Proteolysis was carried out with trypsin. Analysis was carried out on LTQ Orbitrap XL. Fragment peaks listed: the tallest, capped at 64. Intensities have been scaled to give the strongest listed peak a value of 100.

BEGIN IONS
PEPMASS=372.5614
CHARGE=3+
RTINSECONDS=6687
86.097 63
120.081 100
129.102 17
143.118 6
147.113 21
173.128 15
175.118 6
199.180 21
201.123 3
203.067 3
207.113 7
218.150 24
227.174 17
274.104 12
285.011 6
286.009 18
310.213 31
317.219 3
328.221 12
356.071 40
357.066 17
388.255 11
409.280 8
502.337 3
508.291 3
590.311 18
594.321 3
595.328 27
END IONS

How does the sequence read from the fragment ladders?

Given a precursor m/z of 372.5614 and a charge of 3+, the neutral mass equals 1114.662 Da.

y series from the C-terminal end, starting value H2O + H+ (19.018):
y1 147.113: +128.095 = K
y2 218.150: +71.037 = A
y3 317.219: +99.069 = V
y4 388.255: +71.036 = A
y6 590.311: +202.056 = a gap, perhaps D + S
Gap from the last y ion to MH+: 525.36 = a gap (residues unknown)

b ladder, read from the N-terminal end, beginning with a proton (1.007):
b2 227.174: +226.167 = tentatively L/I + L/I
b3 328.221: +101.047 = T

b 328.221 plus y 590.311 differs from the neutral mass plus two protons by 198.14 = tentatively V + V

So far the sequence reads {226.167}T{198.14}{202.056}AVAK, with masses in place of the unread parts.

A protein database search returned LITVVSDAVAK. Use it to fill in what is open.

- LI: calculated 226.168, observed 226.167
- VV: calculated 198.137, observed 198.14
- SD: calculated 202.059, observed 202.056
Total: 1114.660 Da calculated, 1114.662 Da from the precursor.

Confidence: confident
Assignments: immonium L/I 86.097, b3-H2O 310.213, y2 218.150, a2 199.180, y1 147.113, y6 590.311, b2 227.174, y1-H2O 129.102, b3 328.221, SDA internal 274.104, y4 388.255, b4-H2O 409.280, y2-NH3 201.123, y3 317.219, SD internal 203.067